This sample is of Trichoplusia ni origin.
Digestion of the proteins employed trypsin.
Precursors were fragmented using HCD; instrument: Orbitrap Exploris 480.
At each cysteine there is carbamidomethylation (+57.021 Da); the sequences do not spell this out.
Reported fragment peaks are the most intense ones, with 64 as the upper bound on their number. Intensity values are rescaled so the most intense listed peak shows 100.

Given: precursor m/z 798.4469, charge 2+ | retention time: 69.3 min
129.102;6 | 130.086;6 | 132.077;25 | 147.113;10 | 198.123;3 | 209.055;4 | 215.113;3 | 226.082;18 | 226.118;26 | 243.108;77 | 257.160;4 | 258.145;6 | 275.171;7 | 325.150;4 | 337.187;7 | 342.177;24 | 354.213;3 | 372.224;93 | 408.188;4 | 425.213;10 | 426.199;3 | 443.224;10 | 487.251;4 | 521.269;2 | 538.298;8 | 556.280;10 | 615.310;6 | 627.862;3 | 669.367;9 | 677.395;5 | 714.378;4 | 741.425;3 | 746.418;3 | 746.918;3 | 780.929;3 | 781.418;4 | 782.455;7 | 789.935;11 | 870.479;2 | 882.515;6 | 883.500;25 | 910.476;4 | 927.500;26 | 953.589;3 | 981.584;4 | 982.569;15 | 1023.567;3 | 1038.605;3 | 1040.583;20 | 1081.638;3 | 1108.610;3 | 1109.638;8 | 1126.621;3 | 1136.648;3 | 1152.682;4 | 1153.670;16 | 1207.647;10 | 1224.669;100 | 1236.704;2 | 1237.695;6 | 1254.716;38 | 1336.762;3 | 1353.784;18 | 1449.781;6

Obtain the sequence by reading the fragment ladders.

A precursor at m/z 798.4469 with charge 2+ means a neutral mass of 1594.879 Da.

y ions, from the C-terminus, starting at water plus a proton (19.018):
y1 147.113: +128.095 = K
y2 275.171: +128.058 = Q
y3 372.224: +97.053 = P
y4 487.251: +115.027 = D
y? 615.310: +128.059 = a gap consistent with Q, or A + G
y? 714.378: +99.068 = V
y? 870.479: +156.101 = R
y? 927.500: +57.021 = G
y? 1040.583: +113.083 = L/I
y? 1153.670: +113.087 = L/I
y? 1254.716: +101.046 = T
y? 1353.784: +99.068 = V
MH+ exceeds the last y ion by 242.10, corresponding to a gap consistent with N + Q

In the b series, reading runs from the N-terminus and begins at a proton (1.007):
b2 243.108: +242.101 = a gap consistent with N + Q
b3 342.177: +99.069 = V
b4 443.224: +101.047 = T
b? 882.515: +439.291 = a stretch of undetermined residues
b? 981.584: +99.069 = V
b? 1038.605: +57.021 = G
b? 1109.638: +71.033 = A
b? 1224.669: +115.031 = D
b? 1449.781: +225.112 = a gap consistent with P + Q
End of the b ladder to MH+ - H2O: 128.09 = K

That gives [242.101]VTLLGRVGADPQK; these steps do not settle the rest. Any L could be I.

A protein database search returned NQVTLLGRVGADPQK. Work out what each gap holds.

242.101: NQ, 242.102 by calculation
The peptide's calculated mass is 1594.879 Da.

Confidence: very strong
Interpreted peaks: 129.10 (y1-H2O) | 130.09 (y1-NH3) | 147.11 (y1) | 198.12 (int PQ-CO) | 215.11 (a2) | 226.08 (b2-NH3) | 226.12 (int PQ) | 243.11 (b2) | 257.16 (y2-H2O) | 258.15 (y2-NH3) | 275.17 (y2) | 325.15 (b3-NH3) | 342.18 (b3) | 354.21 (y3-H2O) | 372.22 (y3) | 425.21 (b4-H2O) | 426.20 (b4-NH3) | 443.22 (b4) | 487.25 (y4) | 538.30 (b5-H2O) | 615.31 (y6) | 627.86 (y12(2+)) | 677.40 (y13(2+)) | 714.38 (y7) | 741.43 (y14(2+)) | 789.94 (prec-NH3(2+)) | 870.48 (y8) | 882.52 (b8) | 910.48 (y9-NH3) | 927.50 (y9) | 953.59 (a9) | 981.58 (b9) | 1023.57 (y10-NH3) | 1038.61 (b10) | 1040.58 (y10) | 1109.64 (b11) | 1136.65 (y11-NH3) | 1153.67 (y11) | 1207.65 (b12-NH3) | 1224.67 (b12) | 1236.70 (y12-H2O) | 1237.70 (y12-NH3) | 1254.72 (y12) | 1336.76 (y13-NH3) | 1353.78 (y13) | 1449.78 (b14)